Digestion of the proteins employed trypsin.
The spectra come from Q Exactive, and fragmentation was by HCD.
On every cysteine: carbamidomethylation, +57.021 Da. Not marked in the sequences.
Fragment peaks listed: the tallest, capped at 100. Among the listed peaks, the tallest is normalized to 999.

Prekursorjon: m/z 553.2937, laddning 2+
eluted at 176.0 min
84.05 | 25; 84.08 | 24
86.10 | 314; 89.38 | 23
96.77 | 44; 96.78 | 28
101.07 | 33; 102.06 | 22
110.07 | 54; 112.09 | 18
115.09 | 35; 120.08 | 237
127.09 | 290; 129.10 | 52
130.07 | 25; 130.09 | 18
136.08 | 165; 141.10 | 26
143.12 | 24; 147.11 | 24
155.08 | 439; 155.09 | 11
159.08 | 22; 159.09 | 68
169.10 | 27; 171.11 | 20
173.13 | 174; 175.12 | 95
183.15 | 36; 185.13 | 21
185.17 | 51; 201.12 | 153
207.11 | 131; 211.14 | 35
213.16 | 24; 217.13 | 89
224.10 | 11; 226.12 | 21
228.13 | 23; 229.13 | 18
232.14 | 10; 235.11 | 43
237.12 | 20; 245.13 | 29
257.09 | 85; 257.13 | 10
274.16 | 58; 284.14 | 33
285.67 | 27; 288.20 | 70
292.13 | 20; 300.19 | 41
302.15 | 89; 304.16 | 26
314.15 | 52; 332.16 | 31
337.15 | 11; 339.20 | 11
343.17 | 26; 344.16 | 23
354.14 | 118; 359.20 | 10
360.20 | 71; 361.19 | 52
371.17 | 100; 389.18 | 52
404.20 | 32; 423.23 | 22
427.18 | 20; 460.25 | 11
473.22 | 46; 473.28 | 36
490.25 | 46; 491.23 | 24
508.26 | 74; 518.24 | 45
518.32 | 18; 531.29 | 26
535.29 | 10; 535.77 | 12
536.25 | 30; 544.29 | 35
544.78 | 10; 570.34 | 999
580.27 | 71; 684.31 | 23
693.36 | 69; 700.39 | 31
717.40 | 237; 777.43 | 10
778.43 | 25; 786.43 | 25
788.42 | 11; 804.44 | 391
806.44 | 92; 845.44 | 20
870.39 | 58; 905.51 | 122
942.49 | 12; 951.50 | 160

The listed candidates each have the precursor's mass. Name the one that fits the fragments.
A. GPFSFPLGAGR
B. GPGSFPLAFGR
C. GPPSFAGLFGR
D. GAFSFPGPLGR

A
Matched b and y ion counts: 14 for A, 4 for B, 4 for C and 2 for D.

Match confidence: 99%
Fragment assignments: immonium L/I (86.10) | immonium R-17 (112.09) | immonium F (120.08) | a2 (127.09) | internal LG-28 (143.12) | b2 (155.08) | internal LG (171.11) | y1 (175.12) | internal PL-28 (183.15) | internal FS-28 (207.11) | internal PL (211.14) | internal PF-28 (217.13) | y2 (232.14) | internal FS (235.11) | internal PF (245.13) | a3 (274.16) | b3-18 (284.14) | y6(2+) (285.67) | b3 (302.15) | internal PFS-18 (314.15) | internal PFS (332.16) | internal PLGA (339.20) | y4-17 (343.17) | y7(2+) (359.20) | y4 (360.20) | a4 (361.19) | b4-18 (371.17) | b4 (389.18) | y5 (473.28) | a5 (508.26) | b5-18 (518.24) | b5 (536.25) | prec-18(2+) (544.29) | prec-17(2+) (544.78) | y6 (570.34) | y7 (717.40) | y8-18 (786.43) | y8 (804.44) | y9 (951.50)